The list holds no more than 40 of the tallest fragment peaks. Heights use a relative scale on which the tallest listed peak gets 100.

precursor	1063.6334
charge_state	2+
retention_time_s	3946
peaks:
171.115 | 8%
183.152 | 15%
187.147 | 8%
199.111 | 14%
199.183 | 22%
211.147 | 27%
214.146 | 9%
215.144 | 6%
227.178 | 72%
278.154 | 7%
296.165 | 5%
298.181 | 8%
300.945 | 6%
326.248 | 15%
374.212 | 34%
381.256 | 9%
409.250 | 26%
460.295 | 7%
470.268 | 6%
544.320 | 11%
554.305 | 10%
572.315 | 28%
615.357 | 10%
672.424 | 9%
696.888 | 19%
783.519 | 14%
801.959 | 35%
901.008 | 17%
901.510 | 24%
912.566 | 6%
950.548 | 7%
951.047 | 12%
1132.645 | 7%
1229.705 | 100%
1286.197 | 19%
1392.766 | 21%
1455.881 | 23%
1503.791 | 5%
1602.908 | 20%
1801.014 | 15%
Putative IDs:
1) ILVPTPIYPGYEPLITLAR (confidence 0.80)
2) IIVPTPIYPGYEPLITLAR (confidence 0.15)
The sequence fits with Ile and with Leu.
Neutral mass: 2125.252 Da
What each peak is for the leading candidate:
- 460.295: y4
- 783.519: y7 +PLI
- 912.566: y8 +E
- 1132.645: y10 +GY
- 1229.705: y11 +P
- 615.357: y11 2+
- 1392.766: y12 +Y
- 696.888: y12 2+
- 1602.908: y14 +PI
- 801.959: y14 2+
- 1801.014: y16 +PT
- 901.008: y16 2+
- 950.548: y17 2+ +V
- 227.178: b2 +IL
- 326.248: b3 +V
- 199.183: a2
- 171.115: int. PT-CO
- 183.152: int. PI-CO
- 187.147: int. IT-CO
- 199.111: int. PT
- 211.147: int. PI
- 215.144: int. IT
- 278.154: int. PTP-H2O
- 296.165: int. PTP
- 298.181: int. VPT
- 374.212: int. PIY
- 409.250: int. PTPI
- 572.315: int. PTPIY
- 901.510: y16 2+ isotope
- 951.047: y17 2+ isotope

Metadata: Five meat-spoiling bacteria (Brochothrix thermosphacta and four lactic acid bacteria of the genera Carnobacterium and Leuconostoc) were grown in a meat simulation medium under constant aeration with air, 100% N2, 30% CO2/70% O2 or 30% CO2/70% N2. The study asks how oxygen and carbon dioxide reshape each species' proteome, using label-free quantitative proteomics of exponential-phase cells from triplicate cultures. Recorded for this sample: material: bacterial cells; medium: meat simulation medium; time: exponential growth phase. The digest was prepared with trypsin. Which instrument and fragmentation? Q Exactive HF-X and HCD.